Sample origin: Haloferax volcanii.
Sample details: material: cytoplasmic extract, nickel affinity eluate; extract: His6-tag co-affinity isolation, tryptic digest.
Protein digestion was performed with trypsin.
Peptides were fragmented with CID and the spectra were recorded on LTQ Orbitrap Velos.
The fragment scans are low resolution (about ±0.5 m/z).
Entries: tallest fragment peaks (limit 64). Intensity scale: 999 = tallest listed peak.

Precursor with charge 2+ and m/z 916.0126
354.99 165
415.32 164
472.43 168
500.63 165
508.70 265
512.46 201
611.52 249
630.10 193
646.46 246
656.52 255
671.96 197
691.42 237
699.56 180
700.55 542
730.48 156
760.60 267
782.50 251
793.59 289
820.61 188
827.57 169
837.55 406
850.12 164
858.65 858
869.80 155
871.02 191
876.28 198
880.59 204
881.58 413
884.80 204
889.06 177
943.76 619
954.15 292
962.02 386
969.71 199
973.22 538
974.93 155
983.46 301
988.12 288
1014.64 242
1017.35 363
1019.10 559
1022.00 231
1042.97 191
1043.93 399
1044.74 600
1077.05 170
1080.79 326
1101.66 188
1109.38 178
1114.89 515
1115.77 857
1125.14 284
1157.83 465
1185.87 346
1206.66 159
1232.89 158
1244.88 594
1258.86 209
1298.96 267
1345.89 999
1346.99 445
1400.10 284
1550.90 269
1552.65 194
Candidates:
* SATLLTSDVVQAEVAKAK, probability 0.90
Mass error: +0.4 ppm
Cleavages seen: 5 of 17
Neutral mass: 1830.011 Da
Stretches of unproven order: S1-L5, D8-V9, V10-Q11, A12-K18
Marked peaks: 472.43: y9 2+; 646.46: a7; 656.52: b7-H2O; 699.56: y7-NH3; 827.57: y8-NH3; 943.76: y9; 969.71: b10-H2O; 1115.77: b11; 1157.83: y11; 1244.88: y12; 1345.89: y13; 1346.99: y13 isotope